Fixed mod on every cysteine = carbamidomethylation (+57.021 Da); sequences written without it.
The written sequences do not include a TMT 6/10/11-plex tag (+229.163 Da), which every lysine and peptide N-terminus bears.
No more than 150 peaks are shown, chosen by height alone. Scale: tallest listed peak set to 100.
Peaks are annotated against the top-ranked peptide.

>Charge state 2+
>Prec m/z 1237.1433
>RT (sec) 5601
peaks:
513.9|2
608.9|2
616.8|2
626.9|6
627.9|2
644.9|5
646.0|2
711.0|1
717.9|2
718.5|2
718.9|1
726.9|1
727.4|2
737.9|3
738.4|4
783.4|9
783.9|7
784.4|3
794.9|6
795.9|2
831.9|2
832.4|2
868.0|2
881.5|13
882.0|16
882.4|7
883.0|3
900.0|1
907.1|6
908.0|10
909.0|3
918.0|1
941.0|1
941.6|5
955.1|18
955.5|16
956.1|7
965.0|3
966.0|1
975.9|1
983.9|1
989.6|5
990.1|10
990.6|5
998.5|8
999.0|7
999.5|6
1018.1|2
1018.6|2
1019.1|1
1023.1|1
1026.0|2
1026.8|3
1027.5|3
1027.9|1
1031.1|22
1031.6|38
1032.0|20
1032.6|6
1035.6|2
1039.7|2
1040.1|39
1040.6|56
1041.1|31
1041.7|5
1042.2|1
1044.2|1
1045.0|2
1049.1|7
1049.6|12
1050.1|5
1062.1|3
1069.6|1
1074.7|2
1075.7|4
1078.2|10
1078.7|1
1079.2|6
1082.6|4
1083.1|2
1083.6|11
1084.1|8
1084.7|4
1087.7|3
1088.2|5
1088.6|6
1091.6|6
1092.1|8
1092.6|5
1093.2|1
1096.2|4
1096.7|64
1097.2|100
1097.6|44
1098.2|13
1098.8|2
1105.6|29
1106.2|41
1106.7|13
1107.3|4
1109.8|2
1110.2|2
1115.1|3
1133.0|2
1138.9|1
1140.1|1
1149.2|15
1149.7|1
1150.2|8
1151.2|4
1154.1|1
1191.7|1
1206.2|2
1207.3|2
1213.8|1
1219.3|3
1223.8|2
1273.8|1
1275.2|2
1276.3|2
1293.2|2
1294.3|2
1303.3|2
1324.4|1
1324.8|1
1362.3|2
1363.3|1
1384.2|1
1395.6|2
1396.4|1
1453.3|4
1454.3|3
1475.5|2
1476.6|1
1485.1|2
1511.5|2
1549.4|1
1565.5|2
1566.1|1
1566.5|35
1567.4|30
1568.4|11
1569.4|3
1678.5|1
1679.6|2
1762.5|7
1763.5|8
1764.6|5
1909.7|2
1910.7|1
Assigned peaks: 907.1 (y8) | 794.9 (b5) | 908.0 (b6) | 965.0 (b7) | 1078.2 (b8) | 1149.2 (b9) | 1206.2 (b10) | 1293.2 (b11) | 1453.3 (b12) | 1566.5 (b13) | 1762.5 (b15) | 882.0 (b15^2) | 955.1 (b16^2) | 1049.6 (b18^2) | 1106.2 (b19^2) | 1276.3 (b11-NH3) | 795.9 (b5 M+1) | 909.0 (b6 M+1) | 966.0 (b7 M+1) | 1207.3 (b10 M+1) | 1294.3 (b11 M+1) | 1454.3 (b12 M+1) | 1567.4 (b13 M+1) | 1763.5 (b15 M+1)
Assignment: AHNQDLGLAGSCLPVFSTLPF
Confidence in the match: very high
Runners-up: none in contention
Elemental formula: C109[13C]4H174N27[15N]O32S | Monoisotopic mass: 2472.2674 Da | Intensity explained: 22% | Backbone bonds with an ion: 13 of 20 | From protein: Collagen alpha-4(IV) chain (COL4A4, P53420) | Protein's organism: Homo sapiens | Neutral mass: 2472.272 Da | Termini: one end was not made by the enzyme

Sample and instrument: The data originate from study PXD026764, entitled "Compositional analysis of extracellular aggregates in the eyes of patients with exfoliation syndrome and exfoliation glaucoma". Sample source (organism): Homo sapiens. Lens capsule and aqueous humor from cataract surgery patients with exfoliation syndrome or exfoliation glaucoma were compared with cataract controls using TMT proteomics. The aim was to define the composition of exfoliation material and find biomarkers. Capsules decellularized, lysed in SDS, S-trap trypsin digestion, TMT 11-plex labeling, pH 9 reversed-phase step elution by ACN percentage, then low-pH C18 nanoLC on Orbitrap Fusion with MS3 reporter detection. The sample: material: lens capsule; fraction: 29% acetonitrile elution step. Digest: trypsin. Mass spectrometer: Orbitrap Fusion. Fragmentation method: CID. Low-resolution MS/MS; allow 0.5 m/z on fragment masses.